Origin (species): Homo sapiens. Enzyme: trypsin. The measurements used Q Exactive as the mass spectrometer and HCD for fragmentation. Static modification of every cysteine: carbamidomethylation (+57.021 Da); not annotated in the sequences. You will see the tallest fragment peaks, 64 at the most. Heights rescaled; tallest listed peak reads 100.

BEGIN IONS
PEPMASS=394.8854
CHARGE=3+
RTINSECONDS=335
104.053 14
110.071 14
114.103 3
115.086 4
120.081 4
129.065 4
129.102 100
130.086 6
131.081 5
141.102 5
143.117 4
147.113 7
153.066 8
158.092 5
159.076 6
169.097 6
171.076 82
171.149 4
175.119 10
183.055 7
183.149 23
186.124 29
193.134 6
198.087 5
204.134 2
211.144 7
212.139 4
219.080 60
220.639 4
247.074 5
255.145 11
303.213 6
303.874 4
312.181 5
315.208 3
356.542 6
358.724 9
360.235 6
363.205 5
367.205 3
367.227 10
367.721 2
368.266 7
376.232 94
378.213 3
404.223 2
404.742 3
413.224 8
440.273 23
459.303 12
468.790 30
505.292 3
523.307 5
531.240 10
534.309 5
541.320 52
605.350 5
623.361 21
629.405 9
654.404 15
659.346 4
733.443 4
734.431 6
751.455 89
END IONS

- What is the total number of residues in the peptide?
  It contains 10 residues.

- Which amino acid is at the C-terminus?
  Residue: lysine (K).

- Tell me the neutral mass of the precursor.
  The value is 1181.634 Da, the product of (m/z − 1.00728) and 3.

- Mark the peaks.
  immonium M 104.053
immonium H 110.071
y1-18 129.102
y1-17 130.086
y1 147.113
int. PI-28 183.149
int. GK 186.124
int. PI 211.144
a2 219.080
y3(2+) 220.639
b2 247.074
y2 303.213
y9(3+) 356.542
y6-18(2+) 367.227
y6-17(2+) 367.721
y6(2+) 376.232
y3 440.273
y8(2+) 468.790
y4-18 523.307
y9(2+) 534.309
y4 541.320
int. PITHR 605.350
y5 654.404
y6-18 733.443
y6-17 734.431
y6 751.455

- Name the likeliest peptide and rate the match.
  DMGKPITHRK
Certainty: near certain